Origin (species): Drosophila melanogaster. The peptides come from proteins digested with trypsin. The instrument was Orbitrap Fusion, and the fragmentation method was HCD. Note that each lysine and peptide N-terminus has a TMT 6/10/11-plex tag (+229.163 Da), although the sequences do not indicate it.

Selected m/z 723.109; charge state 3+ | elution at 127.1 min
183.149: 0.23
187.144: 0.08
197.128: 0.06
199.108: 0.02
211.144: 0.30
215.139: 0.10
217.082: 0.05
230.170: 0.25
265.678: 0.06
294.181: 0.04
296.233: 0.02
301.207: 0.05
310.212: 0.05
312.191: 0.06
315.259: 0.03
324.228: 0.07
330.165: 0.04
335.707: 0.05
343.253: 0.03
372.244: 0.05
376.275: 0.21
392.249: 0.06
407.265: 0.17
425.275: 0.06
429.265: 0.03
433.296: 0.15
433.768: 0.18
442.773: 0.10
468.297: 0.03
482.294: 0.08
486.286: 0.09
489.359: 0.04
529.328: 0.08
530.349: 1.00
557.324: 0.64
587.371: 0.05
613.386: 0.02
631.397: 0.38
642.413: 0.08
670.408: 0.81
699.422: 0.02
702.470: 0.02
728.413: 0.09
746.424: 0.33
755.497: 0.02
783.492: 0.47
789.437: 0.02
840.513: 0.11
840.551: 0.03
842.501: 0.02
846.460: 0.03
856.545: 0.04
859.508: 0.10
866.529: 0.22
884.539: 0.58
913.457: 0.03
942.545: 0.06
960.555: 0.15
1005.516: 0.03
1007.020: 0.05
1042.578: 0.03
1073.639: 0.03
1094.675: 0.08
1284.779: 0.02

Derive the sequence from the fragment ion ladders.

Taking the precursor at m/z 723.109 with its charge of 3+, we get a neutral mass of 2166.305 Da.

y series, C-terminal residue first, counted from water plus a proton (19.018):
y1 376.275: +357.257 = K(+229.16)
y2 433.296: +57.021 = G
y3 530.349: +97.053 = P
y4 631.397: +101.048 = T
y5 746.424: +115.027 = D
y6 859.508: +113.084 = L/I
y7 960.555: +101.047 = T
y8 1073.639: +113.084 = L/I
Last y ion to whole peptide (MH+): 1093.67 = a gap (residues unknown)

b-ion ladder, read starting at the N-terminus, from a single proton (1.007):
b1 301.207: +300.200 = A with the terminal +229.16
b2 372.244: +71.037 = A
b3 429.265: +57.021 = G
b4 486.286: +57.021 = G
b5 557.324: +71.038 = A
b6 670.408: +113.084 = L/I
b7 783.492: +113.084 = L/I
b8 884.539: +101.047 = T
b10 1094.675: +210.136 = possibly L/I + P (order not shown)

The steps fix AAGGALLT<210.136>LTLDTPGK, where a mass stands for residues that they leave open. Read L as L or I.

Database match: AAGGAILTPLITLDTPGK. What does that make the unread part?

Gap 210.136 -> PL (210.137)
The peptide's calculated mass is 2166.303 Da.

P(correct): 99%
Annotation: {"y3": 530.349, "b6": 670.408, "b5": 557.324, "b8": 884.539, "b7": 783.492, "y4": 631.397, "y5": 746.424, "PL internal": 211.144, "tag ion": 230.170, "PL-CO internal": 183.149, "b8-H2O": 866.529, "y1": 376.275, "y7": 960.555, "y2": 433.296, "y6": 859.508, "LT internal": 215.139, "y5-H2O": 728.413, "b4": 486.286, "a6": 642.413, "LT-CO internal": 187.144, "b10": 1094.675, "a5": 529.328, "PLI internal": 324.228, "LT-H2O internal": 197.128, "ILTP internal": 425.275, "LTP internal": 312.191, "y7-H2O": 942.545, "y3++": 265.678, "b2": 372.244, "DT internal": 217.082, "b1": 301.207, "TLD internal": 330.165, "LTP-H2O internal": 294.181, "a8": 856.545, "y8": 1073.639, "b3": 429.265, "TP internal": 199.108, "y4-H2O": 613.386, "a7": 755.497}